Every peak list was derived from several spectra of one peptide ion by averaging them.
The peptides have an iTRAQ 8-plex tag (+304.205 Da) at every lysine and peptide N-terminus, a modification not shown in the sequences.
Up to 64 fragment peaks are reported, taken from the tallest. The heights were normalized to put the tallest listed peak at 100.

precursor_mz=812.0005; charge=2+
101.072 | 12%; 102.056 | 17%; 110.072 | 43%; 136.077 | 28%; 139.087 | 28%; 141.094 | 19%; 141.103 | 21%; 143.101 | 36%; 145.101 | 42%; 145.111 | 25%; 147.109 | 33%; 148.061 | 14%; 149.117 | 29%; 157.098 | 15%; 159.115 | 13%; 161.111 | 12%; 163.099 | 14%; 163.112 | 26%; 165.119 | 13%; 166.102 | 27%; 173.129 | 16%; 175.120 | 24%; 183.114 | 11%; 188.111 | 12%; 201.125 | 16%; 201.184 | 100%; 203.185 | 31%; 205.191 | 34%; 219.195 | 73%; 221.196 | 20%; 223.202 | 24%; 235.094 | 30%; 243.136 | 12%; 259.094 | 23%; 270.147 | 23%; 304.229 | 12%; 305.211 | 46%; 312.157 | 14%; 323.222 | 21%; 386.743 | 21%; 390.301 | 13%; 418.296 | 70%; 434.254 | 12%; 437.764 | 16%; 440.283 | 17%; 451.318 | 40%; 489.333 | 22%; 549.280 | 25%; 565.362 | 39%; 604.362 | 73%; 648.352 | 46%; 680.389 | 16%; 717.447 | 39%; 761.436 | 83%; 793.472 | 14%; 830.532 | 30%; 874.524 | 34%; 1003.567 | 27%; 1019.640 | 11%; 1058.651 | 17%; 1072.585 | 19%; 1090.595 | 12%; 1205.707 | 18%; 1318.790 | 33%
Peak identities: 451.318 = y1 +K, 565.362 = y2 +N, 680.389 = y3 +D, 793.472 = y4 +L, 1019.640 = y6 +LL, 1205.707 = y8 +AD, 418.296 = b1 +L, 489.333 = b2 +A, 604.362 = b3 +D, 717.447 = b4 +L, 830.532 = b5 +L, 1058.651 = b7 +LD, 390.301 = a1, 305.211 = tag ion
Hits:
#1 LADLLLDNK 99%
Monoisotopic mass: 1621.9864 Da
Intensity explained: 25%
Protein: Multiphosphoryl transfer protein (fruB, P69811)
Residues: 251-259
Species: Escherichia coli

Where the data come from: The sample analysed here came from Escherichia coli. The fragments were produced by HCD.